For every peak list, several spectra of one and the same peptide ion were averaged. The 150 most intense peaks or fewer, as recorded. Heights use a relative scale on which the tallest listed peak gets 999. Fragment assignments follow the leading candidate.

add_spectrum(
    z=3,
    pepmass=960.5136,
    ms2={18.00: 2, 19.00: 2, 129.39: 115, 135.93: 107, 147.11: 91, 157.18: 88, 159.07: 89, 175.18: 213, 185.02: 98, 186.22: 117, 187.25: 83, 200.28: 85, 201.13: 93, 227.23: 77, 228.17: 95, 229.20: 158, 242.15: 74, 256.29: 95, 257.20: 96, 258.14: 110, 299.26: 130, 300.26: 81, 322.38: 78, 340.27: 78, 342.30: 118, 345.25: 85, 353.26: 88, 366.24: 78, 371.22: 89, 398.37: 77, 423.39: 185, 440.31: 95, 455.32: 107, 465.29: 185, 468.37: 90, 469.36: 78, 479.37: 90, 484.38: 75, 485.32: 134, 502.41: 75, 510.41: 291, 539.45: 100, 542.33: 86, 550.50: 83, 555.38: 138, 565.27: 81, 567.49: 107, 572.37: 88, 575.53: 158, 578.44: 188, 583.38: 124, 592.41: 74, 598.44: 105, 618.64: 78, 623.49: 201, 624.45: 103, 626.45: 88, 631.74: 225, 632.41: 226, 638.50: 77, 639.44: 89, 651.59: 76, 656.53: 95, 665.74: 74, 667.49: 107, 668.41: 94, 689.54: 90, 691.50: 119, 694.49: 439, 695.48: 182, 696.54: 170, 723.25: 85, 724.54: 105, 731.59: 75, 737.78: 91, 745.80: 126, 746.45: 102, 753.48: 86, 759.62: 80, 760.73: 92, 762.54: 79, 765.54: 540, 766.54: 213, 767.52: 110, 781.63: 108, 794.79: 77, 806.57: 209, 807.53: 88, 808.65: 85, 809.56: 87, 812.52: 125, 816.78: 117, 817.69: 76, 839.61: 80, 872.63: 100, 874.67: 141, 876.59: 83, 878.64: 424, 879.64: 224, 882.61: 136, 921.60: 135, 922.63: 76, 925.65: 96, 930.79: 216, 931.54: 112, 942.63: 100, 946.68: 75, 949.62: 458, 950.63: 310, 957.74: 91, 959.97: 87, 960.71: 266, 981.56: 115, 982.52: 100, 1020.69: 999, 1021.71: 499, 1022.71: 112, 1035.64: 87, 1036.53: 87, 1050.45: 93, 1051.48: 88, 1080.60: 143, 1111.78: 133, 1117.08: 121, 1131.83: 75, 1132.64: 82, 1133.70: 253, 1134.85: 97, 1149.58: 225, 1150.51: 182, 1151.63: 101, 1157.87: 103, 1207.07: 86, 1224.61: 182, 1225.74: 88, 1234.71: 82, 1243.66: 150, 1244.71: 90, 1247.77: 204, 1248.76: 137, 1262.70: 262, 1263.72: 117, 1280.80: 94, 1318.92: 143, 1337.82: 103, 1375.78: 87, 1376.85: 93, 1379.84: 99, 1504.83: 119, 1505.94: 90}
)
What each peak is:
mz,ion
175.18,y1 +R
322.38,y2 +F
423.39,y3 +T
510.41,y4 +S
623.49,y5 +L
694.49,y6 +A
765.54,y7 +A
878.64,y8 +L
949.62,y9 +A
1020.69,y10 +A
1133.70,y11 +I
1247.77,y12 +N
1318.92,y13 +A
1504.83,y15 +DA
809.56,y16^2+ +I
465.29,b4
578.44,b5 +I
691.50,b6 +L
806.57,b7 +D
921.60,b8 +N[Deamidated]
1035.64,b10 +GG
1149.58,b11 +N
575.53,b11^2+
1262.70,b12 +L
1375.78,b13 +I
781.63,b15^2+ +DA
930.79,b18^2+ +ANI
157.18,y1-H2O
1132.64,b11-NH3
1234.71,a12
624.45,y5 M+1
766.54,y7 M+1
807.53,b7 M+1
879.64,y8 M+1
922.63,b8 M+1
950.63,y9 M+1
1021.71,y10 M+1
1134.85,y11 M+1
1150.51,b11 M+1
1248.76,y12 M+1
1263.72,b12 M+1
1376.85,b13 M+1
1505.94,y15 M+1
Candidate sequences: {"VDLHILDN[Deamidated]GGNLIDAANIAALAALSTFR": "90%", "VDLHILDNGGN[Deamidated]LIDAANIAALAALSTFR": "5%"}
Too few site-determining ions to place the modification firmly.
Calculated monoisotopic mass: 2878.5189 Da; Matched intensity: 46%; Order not fixed by the main ion series: V1-H4, D14-A15

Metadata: The sample derives from Zea mays. The technique used to fragment the peptides was HCD. Low-resolution MS/MS; allow 0.5 m/z on fragment masses.